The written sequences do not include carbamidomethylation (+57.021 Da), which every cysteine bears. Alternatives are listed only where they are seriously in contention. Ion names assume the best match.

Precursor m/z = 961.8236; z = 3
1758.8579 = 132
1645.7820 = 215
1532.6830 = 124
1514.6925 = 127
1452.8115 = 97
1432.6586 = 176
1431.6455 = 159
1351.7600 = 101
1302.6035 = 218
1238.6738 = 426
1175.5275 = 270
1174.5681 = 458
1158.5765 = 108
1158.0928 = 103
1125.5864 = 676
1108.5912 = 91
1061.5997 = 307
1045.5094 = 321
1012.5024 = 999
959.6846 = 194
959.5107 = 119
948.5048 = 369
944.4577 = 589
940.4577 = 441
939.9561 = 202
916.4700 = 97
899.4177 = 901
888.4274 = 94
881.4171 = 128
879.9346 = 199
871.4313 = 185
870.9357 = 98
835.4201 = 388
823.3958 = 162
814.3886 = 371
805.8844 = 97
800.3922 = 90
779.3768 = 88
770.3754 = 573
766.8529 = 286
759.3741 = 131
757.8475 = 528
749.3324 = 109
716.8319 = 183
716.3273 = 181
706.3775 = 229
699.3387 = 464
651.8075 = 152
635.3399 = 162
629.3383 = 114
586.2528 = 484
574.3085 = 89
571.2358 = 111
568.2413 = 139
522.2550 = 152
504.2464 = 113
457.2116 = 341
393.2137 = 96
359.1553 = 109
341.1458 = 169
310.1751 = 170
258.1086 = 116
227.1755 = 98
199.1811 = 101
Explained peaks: 310.1751 y2, 457.2116 y3, 586.2528 y4, 699.3387 y5, 770.3754 y6, 899.4177 y7, 1012.5024 y8, 1125.5864 y9, 1238.6738 y10, 1351.7600 y11, 1452.8115 y12, 629.3383 b7, 944.4577 b9, 1045.5094 b10, 1302.6035 b12, 651.8075 b12(2+), 1431.6455 b13, 716.3273 b13(2+), 1532.6830 b14, 766.8529 b14(2+), 1645.7820 b15, 823.3958 b15(2+), 1758.8579 b16, 879.9346 b16(2+), 393.2137 y3-CH4SO, 522.2550 y4-CH4SO, 568.2413 y4-H2O, 635.3399 y5-CH4SO, 706.3775 y6-CH4SO, 835.4201 y7-CH4SO, 881.4171 y7-H2O, 948.5048 y8-CH4SO, 1514.6925 b14-H2O, 757.8475 b14-H2O(2+), 814.3886 b15-H2O(2+), 870.9357 b16-H2O(2+), 871.4313 b16-NH3(2+), 916.4700 a9, 199.1811 int(LL-CO), 227.1755 int(LL), 258.1086 int(EQ), 341.1458 int(TEQ-H2O), 359.1553 int(TEQ), 716.8319 b13(2+) M+1, 1432.6586 b13 M+1
Shortlist:
- AAASATREWTEQETLLLLEALEM(+15.99)YK, 99%
PTMs: oxidation on M23 | Calculated mass: 2882.4372 Da | Explained intensity: 79% | Source protein: SWI/SNF complex subunit SMARCC2 (SMARCC2, Q8TAQ2) | Position in protein: 593-617 | Protein's organism: Homo sapiens | Measured neutral mass: 2882.449 Da

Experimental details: Taxonomy: Homo sapiens. Protease used: trypsin. Fragmentation used: HCD.